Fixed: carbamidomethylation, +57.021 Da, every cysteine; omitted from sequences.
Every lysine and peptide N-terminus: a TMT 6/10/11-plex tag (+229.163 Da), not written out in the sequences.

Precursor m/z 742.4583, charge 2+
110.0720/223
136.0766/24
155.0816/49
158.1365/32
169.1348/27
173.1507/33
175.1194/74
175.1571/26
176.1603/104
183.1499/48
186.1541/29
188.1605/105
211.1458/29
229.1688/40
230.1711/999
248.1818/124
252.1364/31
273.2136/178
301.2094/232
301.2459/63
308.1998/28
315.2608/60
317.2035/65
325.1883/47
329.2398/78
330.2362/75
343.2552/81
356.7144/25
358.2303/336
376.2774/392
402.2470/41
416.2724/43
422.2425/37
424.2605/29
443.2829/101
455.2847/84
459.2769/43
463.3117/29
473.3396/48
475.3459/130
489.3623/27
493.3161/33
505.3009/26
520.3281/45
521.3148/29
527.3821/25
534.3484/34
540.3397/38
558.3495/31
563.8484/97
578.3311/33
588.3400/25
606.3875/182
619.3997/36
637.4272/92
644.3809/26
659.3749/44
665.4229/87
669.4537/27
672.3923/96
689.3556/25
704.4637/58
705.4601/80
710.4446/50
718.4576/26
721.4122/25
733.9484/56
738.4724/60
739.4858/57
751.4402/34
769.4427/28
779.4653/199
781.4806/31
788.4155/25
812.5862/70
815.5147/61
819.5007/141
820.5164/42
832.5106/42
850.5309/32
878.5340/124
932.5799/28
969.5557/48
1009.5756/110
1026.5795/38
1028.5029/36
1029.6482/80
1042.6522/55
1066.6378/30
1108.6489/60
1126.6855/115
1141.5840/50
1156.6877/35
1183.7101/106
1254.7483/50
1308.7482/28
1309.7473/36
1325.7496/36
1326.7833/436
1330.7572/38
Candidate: AGPPINVMVK
ID confidence: 0.99
Also possible: none in contention
Mods: only the fixed ones
Elemental formula: C62[13C]8H120N14[15N]2O16S
Mass error: +1.5 ppm
Explained intensity: 53%
Backbone bonds with an ion: 9 of 9
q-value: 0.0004
Source protein: Myosin-binding protein C, fast-type (MYBPC2, Q14324)
Taxon: Homo sapiens
Stretches of unproven order: none
Fragment matches: {"cleaved tag": 230.1711, "y1": 376.2774, "b2": 358.2303, "b1": 301.2094, "b6": 779.4653, "y3": 606.3875, "a1": 273.2136, "y5": 819.5007, "y2": 475.3459, "b7": 878.5340, "y8": 1126.6855, "b8": 1009.5756, "y9": 1183.7101, "y8^2": 563.8484, "a5": 637.4272, "b5": 665.4229, "b3": 455.2847, "y7": 1029.6482, "y4": 705.4601, "a2": 330.2362, "b9": 1108.6489, "prec-17^2": 733.9484, "int PIN": 325.1883, "int PPIN": 422.2425, "int GPP": 252.1364, "int PINV": 424.2605, "int PPINV": 521.3148, "int PPI": 308.1998, "y6": 932.5799}

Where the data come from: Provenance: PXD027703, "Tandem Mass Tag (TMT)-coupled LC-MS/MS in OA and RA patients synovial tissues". The sample was sourced from Homo sapiens. The protease here was trypsin. The mass spectrometer used was Q Exactive, with HCD as the fragmentation method.